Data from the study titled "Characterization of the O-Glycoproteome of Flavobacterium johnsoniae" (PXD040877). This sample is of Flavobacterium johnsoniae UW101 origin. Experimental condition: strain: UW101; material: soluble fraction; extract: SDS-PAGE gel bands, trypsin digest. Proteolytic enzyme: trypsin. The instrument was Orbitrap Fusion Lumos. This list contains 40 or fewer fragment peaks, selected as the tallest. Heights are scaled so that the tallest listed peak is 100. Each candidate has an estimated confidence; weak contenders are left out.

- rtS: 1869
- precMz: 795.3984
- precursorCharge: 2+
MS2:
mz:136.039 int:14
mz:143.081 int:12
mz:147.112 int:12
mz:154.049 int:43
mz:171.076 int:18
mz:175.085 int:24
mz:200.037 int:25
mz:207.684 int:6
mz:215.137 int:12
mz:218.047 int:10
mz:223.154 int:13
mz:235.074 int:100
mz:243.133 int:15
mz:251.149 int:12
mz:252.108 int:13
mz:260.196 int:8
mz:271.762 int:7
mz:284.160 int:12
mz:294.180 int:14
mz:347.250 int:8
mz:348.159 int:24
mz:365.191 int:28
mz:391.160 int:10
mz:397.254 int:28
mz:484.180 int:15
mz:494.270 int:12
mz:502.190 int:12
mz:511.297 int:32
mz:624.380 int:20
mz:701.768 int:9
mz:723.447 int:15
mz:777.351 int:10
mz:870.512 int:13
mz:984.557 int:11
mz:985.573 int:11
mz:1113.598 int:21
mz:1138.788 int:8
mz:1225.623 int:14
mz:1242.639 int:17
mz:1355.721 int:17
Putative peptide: SM[Oxidation]LEENFVINHIK (very high, 99%)
Formula: C70H112N18O22S; Monoisotopic mass: 1588.7919 Da; Mass error: -6.1 ppm; Bond coverage: 11 of 12; From protein: Probable dual-specificity RNA methyltransferase RlmN (rlmN, A5FJ06); Taxon: Flavobacterium johnsoniae; Measured neutral mass: 1588.782 Da; Order not fixed by the main ion series: S1-M2
Peak assignments:
147.112 y1
260.196 y2
397.254 y3
511.297 y4
624.380 y5
723.447 y6
870.512 y7
984.557 y8
1113.598 y9
1242.639 y10
1355.721 y11
235.074 b2
348.159 b3
494.270 y4-NH3
1225.623 y10-NH3
171.076 b2-CH4SO
284.160 b3-CH4SO
215.137 int LE-CO
223.154 int HI-CO
243.133 int LE
251.149 int HI
252.108 int NH
365.191 int INH
391.160 int ENF